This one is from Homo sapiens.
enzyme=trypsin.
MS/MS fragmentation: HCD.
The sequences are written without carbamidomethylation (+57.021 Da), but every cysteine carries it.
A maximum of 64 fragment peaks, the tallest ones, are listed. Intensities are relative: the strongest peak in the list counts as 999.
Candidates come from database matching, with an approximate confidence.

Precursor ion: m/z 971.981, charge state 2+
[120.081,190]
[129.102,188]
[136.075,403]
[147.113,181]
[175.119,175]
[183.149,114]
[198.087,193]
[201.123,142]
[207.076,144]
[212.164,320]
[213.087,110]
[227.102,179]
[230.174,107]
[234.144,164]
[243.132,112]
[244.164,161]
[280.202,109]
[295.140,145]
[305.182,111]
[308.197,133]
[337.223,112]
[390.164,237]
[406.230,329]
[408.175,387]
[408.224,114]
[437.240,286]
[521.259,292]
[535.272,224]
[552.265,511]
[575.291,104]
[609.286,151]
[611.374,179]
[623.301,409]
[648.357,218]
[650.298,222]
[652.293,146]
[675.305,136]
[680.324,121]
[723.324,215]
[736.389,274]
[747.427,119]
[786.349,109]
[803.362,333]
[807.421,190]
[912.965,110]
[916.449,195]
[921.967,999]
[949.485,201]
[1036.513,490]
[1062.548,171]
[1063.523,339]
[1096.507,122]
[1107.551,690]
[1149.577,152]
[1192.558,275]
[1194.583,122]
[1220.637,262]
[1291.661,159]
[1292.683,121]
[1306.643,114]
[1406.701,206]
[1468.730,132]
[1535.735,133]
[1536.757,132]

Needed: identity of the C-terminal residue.
K = lysine.

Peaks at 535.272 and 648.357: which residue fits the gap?
The step is 113.085; leucine or isoleucine (L/I) has residue mass 113.084 and matches it.

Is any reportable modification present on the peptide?
Yes, specifically carbamylation on the N-terminus.

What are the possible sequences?
1. [Carbamyl]-GPPIEDAIASSDVLETASK, 0.99

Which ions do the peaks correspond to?
y1+ = 147.11; y2+ = 234.14; y3+ = 305.18; y4+ = 406.23; y5+ = 535.27; y6+ = 648.36; y7+ = 747.43; y9+ = 949.49; y10+ = 1036.51; y11+ = 1107.55; y12+ = 1220.64; y14+ = 1406.70; y15+ = 1535.74; y18++ = 921.97; b2+ = 198.09; b3+ = 295.14; b4+ = 408.22; b6+ = 652.29; b7+ = 723.32; y1-H2O+ = 129.10; y18-H2O++ = 912.97; int(IE) = 243.13; int(PPI) = 308.20; int(PPIE) = 437.24; int(PPIED) = 552.27; int(PPIEDA) = 623.30